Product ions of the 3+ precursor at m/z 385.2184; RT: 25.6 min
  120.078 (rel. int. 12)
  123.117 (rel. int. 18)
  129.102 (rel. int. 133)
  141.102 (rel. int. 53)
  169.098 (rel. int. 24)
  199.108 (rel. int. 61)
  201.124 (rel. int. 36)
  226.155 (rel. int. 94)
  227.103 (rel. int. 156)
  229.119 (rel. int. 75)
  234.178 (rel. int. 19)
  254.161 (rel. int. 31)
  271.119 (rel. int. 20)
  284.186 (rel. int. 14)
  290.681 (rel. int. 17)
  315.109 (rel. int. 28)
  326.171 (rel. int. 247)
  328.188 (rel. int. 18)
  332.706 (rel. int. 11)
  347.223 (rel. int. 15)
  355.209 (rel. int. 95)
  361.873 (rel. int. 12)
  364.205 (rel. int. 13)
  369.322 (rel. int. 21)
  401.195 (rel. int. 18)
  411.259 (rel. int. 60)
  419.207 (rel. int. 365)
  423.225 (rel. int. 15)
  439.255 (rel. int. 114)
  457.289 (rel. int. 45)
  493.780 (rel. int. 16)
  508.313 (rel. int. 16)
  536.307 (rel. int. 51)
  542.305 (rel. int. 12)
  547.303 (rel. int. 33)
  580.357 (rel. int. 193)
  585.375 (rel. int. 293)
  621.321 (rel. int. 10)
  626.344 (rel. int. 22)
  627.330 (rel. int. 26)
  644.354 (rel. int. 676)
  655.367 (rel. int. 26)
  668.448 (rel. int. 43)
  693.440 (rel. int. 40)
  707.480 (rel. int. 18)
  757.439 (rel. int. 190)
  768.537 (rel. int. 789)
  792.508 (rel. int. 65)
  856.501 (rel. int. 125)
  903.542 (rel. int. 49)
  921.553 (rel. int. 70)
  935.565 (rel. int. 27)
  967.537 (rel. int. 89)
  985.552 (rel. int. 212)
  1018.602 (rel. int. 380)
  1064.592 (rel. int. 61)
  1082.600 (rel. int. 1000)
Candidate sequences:
#1 APEVLPKPRM[Oxidation] (99%)
Modified residues: oxidation on M10 | Bonds covered: 7 of 9 | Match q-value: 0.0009 | Protein match: Cytochrome c oxidase subunit 6C (COX6C, P09669) | Location: 2-11 | Species: Homo sapiens | Observed mass: 1152.633 Da
Explained peaks: a2+ (141.102), b2+ (169.098), int. PE-CO (199.108), int. EV-CO (201.124), int. PK (226.155), int. PE (227.103), int. EV (229.119), int. PR (254.161), int. PEV (326.171), y3-CH4SO+ (355.209), y3-H2O+ (401.195), y3+ (419.207), int. PEVL (439.255), int. PEVLP (536.307), y4+ (547.303), y5-CH4SO+ (580.357), y5-NH3+ (627.330), y5+ (644.354), y6-CH4SO+ (693.440), y6+ (757.439), y7-CH4SO+ (792.508), y7+ (856.501), y8-CH4SO+ (921.553), y8-H2O+ (967.537), y8+ (985.552), y9-CH4SO+ (1018.602), y9-H2O+ (1064.592), y9+ (1082.600)

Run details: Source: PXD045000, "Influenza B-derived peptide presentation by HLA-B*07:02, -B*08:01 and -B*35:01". The sample under study is from Homo sapiens. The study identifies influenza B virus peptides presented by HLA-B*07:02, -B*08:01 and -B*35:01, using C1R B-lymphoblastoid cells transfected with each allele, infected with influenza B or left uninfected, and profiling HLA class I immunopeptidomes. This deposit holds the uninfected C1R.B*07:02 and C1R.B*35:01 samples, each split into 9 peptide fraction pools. Conditions of this sample: strain: C1R.B*07:02; material: B-lymphoblastoid cells; genotype: transfected with HLA-B*07:02; treatment: uninfected; extract: HLA class I peptides immunopurified with W6/32 antibody; fraction: pool 4. Sample preparation did not include digestion with a protease. Data were collected on Q Exactive.